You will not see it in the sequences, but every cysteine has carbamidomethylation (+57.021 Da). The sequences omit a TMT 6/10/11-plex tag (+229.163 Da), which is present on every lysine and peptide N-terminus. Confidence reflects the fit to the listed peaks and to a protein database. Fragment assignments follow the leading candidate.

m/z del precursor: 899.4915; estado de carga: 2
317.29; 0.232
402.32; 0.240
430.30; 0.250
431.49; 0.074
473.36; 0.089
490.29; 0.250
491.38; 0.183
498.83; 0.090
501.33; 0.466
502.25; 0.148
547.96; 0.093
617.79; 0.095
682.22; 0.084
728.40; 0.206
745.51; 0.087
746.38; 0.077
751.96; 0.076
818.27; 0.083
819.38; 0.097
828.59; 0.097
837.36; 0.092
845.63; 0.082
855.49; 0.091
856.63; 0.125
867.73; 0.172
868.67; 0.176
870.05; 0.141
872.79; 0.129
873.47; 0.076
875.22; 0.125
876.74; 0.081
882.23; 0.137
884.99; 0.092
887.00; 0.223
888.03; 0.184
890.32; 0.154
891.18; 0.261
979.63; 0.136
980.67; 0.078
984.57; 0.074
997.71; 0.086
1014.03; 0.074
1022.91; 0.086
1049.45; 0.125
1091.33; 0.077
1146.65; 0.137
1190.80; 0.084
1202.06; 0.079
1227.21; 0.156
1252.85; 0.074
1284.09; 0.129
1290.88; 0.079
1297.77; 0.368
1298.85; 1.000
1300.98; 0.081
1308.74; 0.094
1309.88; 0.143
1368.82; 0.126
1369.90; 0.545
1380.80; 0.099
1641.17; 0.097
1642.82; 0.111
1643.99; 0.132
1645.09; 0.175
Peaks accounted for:
490.29: y4
819.38: y7
1297.77: y11
1368.82: y12
317.29: b1
430.30: b2
501.33: b3
745.51: b5
979.63: b7
1308.74: b10
873.47: y8-NH3
1290.88: b10-H2O
402.32: a2
473.36: a3
431.49: b2 iso1
502.25: b3 iso1
980.67: b7 iso1
Sequence: SIAPFYALSEAFPR, secure, 99%
Modifications: only the fixed ones | Chemical formula: C83[13C]4H129N18[15N]O22 | Error: +1.1 ppm | Intensity explained: 29% | Cleavages seen: 6 of 13 | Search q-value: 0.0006 | From protein: protein-tyrosine-phosphatase (PAPYR_3246, A0ABQ8UN49) | Protein positions: 1340-1353 | Protein's organism: Paratrimastix pyriformis | Neutral mass: 1796.968 Da | Cleavage: one end was not made by the enzyme | Residues whose order the peaks leave open: P4-F5, Y6-A7, L8-E10, A11-R14

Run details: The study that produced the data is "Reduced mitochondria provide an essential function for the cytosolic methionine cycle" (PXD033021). This one is from Paratrimastix pyriformis. Recorded for this sample: material: cells; tmt channels: differential centrifugation subcellular fractions (LOPIT). Digested with trypsin. Peptides were fragmented with CID and the spectra were recorded on Orbitrap Fusion. MS2 resolution: low (0.5 m/z tolerance).